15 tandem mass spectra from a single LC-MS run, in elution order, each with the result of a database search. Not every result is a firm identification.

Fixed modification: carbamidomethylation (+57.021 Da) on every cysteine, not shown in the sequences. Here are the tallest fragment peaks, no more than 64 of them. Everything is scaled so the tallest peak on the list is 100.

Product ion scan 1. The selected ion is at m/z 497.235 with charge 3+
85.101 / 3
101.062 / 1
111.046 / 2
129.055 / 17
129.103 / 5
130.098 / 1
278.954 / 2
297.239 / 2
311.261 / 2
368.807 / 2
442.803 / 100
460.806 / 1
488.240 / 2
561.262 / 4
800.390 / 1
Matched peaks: nothing assigned
Proposed sequence: unassigned
Precursor neutral mass: 1488.683 Da

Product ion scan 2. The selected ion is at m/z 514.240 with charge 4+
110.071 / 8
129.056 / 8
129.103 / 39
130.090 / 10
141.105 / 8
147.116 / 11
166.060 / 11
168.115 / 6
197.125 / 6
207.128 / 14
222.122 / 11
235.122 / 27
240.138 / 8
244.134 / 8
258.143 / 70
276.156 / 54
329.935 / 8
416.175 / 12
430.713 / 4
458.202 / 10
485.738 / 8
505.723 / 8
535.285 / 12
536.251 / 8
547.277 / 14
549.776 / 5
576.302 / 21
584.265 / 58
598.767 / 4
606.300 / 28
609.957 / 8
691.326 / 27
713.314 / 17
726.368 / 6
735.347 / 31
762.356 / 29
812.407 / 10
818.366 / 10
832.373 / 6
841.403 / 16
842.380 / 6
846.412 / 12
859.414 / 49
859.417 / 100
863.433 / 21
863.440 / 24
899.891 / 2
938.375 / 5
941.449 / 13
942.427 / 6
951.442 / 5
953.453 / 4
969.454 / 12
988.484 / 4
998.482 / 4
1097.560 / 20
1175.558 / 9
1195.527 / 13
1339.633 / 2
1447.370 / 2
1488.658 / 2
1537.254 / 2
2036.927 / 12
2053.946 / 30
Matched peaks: nothing assigned
Proposed sequence: unknown
Precursor neutral mass: 2052.931 Da

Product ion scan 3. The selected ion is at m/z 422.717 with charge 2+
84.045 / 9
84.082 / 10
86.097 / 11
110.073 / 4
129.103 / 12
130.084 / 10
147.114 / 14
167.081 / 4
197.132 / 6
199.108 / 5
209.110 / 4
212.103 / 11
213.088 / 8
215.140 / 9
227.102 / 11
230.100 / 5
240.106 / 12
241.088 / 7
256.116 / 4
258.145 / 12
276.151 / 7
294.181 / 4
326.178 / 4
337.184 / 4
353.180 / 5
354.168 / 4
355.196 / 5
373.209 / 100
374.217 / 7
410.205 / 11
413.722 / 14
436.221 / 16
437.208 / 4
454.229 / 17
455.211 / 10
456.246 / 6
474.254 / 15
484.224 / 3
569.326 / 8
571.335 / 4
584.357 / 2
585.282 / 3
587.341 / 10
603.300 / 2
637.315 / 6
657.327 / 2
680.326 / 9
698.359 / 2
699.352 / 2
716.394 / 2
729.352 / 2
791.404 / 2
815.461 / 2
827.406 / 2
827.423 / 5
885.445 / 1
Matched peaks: nothing assigned
Proposed sequence: unassigned
Precursor neutral mass: 843.419 Da

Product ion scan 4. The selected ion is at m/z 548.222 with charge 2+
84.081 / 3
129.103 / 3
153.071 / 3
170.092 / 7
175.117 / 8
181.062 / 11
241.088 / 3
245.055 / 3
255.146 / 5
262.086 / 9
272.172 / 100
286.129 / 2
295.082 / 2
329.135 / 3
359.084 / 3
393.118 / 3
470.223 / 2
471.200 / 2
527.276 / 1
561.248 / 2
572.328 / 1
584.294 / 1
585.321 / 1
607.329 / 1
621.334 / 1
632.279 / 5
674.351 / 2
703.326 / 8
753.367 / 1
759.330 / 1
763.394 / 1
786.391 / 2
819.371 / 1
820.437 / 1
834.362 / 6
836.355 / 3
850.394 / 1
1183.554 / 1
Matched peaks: 262.086 = b2 | 175.117 = y1 | 834.362 = y6 | 245.055 = b2-17 | 527.276 = y4-18
Proposed sequence: M(ox)NECPICR
Match confidence: 0.90
Monoisotopic mass: 1094.4307 Da
Cleavages seen: 2 of 7
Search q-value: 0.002
Precursor neutral mass: 1094.429 Da

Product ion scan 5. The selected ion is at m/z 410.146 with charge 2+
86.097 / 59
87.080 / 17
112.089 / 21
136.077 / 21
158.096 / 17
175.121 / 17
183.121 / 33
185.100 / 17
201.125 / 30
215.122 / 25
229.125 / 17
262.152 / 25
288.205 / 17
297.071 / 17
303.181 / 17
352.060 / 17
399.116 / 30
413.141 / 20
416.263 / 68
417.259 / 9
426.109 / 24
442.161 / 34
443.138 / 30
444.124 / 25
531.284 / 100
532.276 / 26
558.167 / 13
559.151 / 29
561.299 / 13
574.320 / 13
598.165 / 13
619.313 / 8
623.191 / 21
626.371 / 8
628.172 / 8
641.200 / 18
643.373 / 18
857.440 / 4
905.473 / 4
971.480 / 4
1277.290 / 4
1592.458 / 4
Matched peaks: nothing assigned
Proposed sequence: not identified
Precursor neutral mass: 818.277 Da

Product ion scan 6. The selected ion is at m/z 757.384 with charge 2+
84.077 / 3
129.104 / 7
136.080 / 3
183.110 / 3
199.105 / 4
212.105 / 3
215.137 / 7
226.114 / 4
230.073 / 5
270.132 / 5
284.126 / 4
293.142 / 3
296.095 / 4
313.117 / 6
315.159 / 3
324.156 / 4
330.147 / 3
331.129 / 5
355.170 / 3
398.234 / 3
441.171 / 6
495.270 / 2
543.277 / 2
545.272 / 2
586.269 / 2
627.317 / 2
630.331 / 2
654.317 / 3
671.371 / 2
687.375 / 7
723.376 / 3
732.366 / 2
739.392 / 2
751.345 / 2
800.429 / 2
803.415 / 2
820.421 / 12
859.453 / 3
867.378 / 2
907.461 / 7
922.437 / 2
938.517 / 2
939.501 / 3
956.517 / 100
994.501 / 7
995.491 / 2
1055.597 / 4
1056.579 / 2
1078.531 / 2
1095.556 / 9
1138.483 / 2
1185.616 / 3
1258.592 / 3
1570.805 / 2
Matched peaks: 956.517 = y9 | 687.375 = y6 | 313.117 = b3-18 | 441.171 = b4-18 | 230.073 = b2 | 331.129 = b3 | 199.105 = PT internal | 1055.597 = y10 | 939.501 = y9-17 | 859.453 = y8 | 938.517 = y9-18
Proposed sequence: DNTQVPTAPQLSSR
Match confidence: 0.90
Monoisotopic mass: 1512.7532 Da
Cleavages seen: 6 of 13
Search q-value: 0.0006
Precursor neutral mass: 1512.753 Da

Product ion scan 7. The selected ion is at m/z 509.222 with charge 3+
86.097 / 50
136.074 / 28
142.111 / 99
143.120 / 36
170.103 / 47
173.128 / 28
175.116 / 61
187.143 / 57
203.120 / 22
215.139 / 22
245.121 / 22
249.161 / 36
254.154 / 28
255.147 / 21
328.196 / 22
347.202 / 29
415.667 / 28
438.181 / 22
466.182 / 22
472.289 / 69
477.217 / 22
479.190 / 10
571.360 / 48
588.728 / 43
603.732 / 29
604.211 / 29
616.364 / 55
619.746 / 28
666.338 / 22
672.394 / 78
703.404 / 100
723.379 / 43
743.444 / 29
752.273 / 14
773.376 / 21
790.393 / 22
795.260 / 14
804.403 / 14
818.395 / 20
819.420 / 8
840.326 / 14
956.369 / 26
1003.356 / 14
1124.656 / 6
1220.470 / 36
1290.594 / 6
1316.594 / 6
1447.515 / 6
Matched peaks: nothing assigned
Proposed sequence: none found
Precursor neutral mass: 1524.644 Da

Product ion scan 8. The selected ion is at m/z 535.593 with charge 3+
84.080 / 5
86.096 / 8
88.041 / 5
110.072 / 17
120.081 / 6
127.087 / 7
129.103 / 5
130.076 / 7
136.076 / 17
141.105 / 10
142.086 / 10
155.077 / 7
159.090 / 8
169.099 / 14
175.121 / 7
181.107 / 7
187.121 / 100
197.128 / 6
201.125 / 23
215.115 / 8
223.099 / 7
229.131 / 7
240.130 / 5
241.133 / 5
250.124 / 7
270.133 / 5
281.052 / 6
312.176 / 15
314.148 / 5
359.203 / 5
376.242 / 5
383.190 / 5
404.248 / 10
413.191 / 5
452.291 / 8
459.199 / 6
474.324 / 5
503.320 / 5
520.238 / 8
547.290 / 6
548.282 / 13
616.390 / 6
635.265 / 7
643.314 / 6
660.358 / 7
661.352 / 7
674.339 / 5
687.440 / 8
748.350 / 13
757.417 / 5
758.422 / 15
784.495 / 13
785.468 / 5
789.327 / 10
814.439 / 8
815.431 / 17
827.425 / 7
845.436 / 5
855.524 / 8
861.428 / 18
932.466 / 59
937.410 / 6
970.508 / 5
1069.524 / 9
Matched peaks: nothing assigned
Proposed sequence: none found
Precursor neutral mass: 1603.757 Da

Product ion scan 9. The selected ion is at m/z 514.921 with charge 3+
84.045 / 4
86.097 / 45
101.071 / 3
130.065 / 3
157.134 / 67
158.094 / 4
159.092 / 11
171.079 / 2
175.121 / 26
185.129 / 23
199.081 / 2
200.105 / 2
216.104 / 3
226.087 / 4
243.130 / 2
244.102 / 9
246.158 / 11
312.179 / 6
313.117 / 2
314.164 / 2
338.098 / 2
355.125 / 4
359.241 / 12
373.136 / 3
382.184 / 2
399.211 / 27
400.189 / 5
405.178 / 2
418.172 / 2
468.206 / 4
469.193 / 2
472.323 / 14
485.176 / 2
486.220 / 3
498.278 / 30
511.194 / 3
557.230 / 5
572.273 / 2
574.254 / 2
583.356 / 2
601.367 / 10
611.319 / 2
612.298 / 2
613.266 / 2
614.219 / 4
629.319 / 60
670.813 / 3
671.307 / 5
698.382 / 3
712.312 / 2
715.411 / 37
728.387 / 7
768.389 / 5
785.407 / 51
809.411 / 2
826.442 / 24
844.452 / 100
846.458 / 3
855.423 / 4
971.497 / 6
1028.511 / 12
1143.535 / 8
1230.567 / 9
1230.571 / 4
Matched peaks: nothing assigned
Proposed sequence: unassigned
Precursor neutral mass: 1541.741 Da

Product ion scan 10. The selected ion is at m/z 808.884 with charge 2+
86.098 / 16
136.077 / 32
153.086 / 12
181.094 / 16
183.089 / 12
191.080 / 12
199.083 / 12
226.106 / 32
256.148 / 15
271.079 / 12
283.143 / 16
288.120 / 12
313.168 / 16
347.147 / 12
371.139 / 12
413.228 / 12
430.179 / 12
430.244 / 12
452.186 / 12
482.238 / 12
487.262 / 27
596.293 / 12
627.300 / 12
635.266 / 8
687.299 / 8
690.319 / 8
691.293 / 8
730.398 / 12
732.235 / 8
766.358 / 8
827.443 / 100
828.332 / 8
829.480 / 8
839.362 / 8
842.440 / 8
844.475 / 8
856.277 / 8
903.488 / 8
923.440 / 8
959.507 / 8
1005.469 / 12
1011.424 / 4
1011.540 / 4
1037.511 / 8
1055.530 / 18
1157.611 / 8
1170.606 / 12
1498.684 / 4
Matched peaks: 827.443 = y8 | 487.262 = y4 | 1055.530 = y10 | 430.244 = y3 | 430.179 = b4-18 | 627.300 = y12-17^2+ | 730.398 = y7 | 1037.511 = y10-18
Proposed sequence: M(ox)AQTNPMPGSVGPWK
Match confidence: 0.90
Monoisotopic mass: 1615.7487 Da
Cleavages seen: 5 of 14
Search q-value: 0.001
Precursor neutral mass: 1615.753 Da

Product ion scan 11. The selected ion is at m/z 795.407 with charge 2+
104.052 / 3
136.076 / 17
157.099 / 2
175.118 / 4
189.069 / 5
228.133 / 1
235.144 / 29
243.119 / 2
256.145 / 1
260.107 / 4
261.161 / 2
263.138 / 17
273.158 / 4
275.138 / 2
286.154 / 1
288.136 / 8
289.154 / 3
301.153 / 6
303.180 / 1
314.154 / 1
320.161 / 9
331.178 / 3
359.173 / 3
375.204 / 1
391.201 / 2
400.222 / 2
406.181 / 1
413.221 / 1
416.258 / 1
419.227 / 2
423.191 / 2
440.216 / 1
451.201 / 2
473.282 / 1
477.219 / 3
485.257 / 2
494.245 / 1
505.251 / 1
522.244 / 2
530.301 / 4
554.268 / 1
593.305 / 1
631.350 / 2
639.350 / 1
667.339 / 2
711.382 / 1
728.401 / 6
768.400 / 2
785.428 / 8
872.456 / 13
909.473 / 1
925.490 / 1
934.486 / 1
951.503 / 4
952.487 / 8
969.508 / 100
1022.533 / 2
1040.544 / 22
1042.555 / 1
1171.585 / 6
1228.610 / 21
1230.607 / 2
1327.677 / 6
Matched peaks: 969.508 = y11 | 235.144 = a2 | 1040.544 = y12 | 1228.610 = y14 | 263.138 = b2 | 136.076 = imm(Y) | 872.456 = y10 | 320.161 = YVG internal | 952.487 = y11-17 | 288.136 = VGM internal | 785.428 = y9 | 1327.677 = y15 | 728.401 = y8 | 1171.585 = y13 | 189.069 = GM internal | 260.107 = GMA internal | 530.301 = y6 | 951.503 = y11-18 | 175.118 = y1 | 104.052 = imm(M) | 359.173 = VGMA internal | 1022.533 = y12-18 | 485.257 = y11^2+ | 768.400 = y9-17 | 419.227 = b4 | 451.201 = YVGM internal | 631.350 = y7 | 473.282 = y5 | 303.180 = y3 | 416.258 = y4 | 228.133 = GGL internal | 711.382 = y8-17 | 286.154 = y3-17 | 440.216 = PSGPT internal
Proposed sequence: VYVGMAPSGPTGGLGAR
Match confidence: 0.99
Monoisotopic mass: 1588.8032 Da
Cleavages seen: 14 of 16
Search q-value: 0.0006
Precursor neutral mass: 1588.799 Da

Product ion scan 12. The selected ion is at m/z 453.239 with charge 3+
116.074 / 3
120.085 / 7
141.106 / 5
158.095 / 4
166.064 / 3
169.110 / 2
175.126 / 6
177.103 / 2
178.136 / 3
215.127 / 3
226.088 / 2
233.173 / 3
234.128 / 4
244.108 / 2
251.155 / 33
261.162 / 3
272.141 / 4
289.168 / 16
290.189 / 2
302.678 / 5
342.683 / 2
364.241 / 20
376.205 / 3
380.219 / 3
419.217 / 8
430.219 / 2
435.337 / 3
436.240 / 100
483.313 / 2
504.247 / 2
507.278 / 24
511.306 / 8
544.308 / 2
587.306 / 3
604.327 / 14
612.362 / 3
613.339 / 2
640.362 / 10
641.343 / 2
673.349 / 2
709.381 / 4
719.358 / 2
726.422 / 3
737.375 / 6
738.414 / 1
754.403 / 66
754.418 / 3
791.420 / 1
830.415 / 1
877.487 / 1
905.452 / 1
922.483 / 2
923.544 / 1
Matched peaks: 364.241 = b3 | 604.327 = y6 | 511.306 = b4 | 737.375 = b6-17 | 158.095 = y1-17 | 922.483 = b8 | 905.452 = b8-17
Proposed sequence: LHLFENPAFGGR
Match confidence: 0.90
Monoisotopic mass: 1356.6939 Da
Cleavages seen: 4 of 11
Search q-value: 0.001
Precursor neutral mass: 1356.695 Da

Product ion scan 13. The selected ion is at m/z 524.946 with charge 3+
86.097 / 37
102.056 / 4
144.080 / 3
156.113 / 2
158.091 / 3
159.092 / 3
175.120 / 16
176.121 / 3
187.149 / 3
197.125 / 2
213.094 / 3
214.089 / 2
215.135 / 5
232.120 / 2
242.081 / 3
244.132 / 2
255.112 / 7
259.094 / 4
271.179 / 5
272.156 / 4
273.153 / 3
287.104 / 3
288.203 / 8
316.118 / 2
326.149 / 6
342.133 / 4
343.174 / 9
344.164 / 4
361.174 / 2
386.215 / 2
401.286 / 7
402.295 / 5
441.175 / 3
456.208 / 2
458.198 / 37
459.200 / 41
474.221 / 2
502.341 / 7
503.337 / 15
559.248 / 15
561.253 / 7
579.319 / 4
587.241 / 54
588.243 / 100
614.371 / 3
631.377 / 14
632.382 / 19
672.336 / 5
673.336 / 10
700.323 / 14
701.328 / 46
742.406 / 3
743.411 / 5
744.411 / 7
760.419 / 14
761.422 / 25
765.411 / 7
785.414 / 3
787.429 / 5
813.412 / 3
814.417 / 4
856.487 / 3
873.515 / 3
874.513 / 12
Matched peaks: 587.241 = b5 | 86.097 = imm(L/I) | 458.198 = b4 | 175.120 = y1 | 559.248 = a5 | 700.323 = b6 | 760.419 = y6 | 631.377 = y5 | 343.174 = b3 | 288.203 = y2 | 255.112 = b2-17 | 502.341 = y4 | 401.286 = y3 | 326.149 = b3-17 | 271.179 = y2-17 | 102.056 = imm(E) | 441.175 = b4-17 | 785.414 = a7 | 873.515 = y7 | 158.091 = y1-17 | 742.406 = y6-18 | 856.487 = y7-17 | 813.412 = b7
Proposed sequence: DRADEILEETLLR
Match confidence: 0.99
Monoisotopic mass: 1571.8155 Da
Cleavages seen: 10 of 12
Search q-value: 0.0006
Precursor neutral mass: 1571.816 Da

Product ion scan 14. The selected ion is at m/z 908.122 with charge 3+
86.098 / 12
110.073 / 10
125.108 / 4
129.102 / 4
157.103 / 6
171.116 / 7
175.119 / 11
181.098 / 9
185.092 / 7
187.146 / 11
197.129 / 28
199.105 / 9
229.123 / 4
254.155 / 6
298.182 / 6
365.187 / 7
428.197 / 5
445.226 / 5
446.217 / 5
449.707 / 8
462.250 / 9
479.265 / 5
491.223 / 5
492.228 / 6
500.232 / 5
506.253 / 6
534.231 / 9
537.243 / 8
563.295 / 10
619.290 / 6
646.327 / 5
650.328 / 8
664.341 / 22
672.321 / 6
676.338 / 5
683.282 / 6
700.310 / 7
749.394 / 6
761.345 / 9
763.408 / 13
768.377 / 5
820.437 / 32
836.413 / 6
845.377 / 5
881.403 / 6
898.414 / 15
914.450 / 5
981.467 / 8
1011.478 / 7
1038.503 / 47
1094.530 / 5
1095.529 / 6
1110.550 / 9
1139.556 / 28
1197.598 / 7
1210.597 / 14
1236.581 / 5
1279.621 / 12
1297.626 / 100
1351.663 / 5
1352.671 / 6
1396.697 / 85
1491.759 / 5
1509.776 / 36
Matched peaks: nothing assigned
Proposed sequence: no peptide assigned
Precursor neutral mass: 2721.344 Da

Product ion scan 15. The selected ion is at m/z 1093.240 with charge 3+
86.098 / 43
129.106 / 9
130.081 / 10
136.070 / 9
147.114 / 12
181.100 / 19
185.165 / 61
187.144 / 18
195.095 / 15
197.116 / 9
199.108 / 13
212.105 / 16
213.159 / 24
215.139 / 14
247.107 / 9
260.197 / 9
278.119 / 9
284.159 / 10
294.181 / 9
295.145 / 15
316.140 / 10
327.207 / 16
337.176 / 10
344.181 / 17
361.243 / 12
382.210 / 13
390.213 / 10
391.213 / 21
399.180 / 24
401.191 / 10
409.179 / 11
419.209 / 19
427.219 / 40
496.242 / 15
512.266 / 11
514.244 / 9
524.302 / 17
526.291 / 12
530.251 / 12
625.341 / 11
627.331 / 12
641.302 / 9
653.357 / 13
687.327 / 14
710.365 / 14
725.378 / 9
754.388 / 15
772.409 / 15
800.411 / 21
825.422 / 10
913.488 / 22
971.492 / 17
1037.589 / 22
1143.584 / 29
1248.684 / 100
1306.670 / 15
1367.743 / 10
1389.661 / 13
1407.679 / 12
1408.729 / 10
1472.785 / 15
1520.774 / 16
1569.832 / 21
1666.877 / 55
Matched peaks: 1248.684 = y11 | 185.165 = a2 | 1666.877 = y15 | 86.098 = imm(L/I) | 427.219 = PTLD internal | 213.159 = b2 | 1037.589 = y9 | 1569.832 = y14 | 187.144 = TL-28 internal | 344.181 = TLE internal | 524.302 = y4 | 212.105 = NP internal | 327.207 = b3 | 1472.785 = y13 | 754.388 = y6 | 215.139 = TL internal | 382.210 = PNGI internal | 199.108 = PT internal | 653.357 = y5 | 147.114 = y1 | 361.243 = y3 | 825.422 = y15-17^2+ | 1367.743 = y12-18 | 260.197 = y2
Proposed sequence: IVNPTLDSLTLEWEPPSHPNGILTEYTLK
Match confidence: 0.90
Monoisotopic mass: 3276.6918 Da
Cleavages seen: 13 of 28
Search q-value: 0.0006
Precursor neutral mass: 3276.698 Da

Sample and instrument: Sample source (organism): Bos taurus. The study maps glucose uptake, transport and metabolism across regions of ex vivo cultured bovine lenses, using MALDI imaging of stable isotope-labelled glucose metabolites over incubation times. A gel-based proteomics arm detects glucose transporters (GLUTs) in micro-dissected epithelium and fibre cell regions of fresh lenses. Cleaved with trypsin. Recorded on TripleTOF 5600.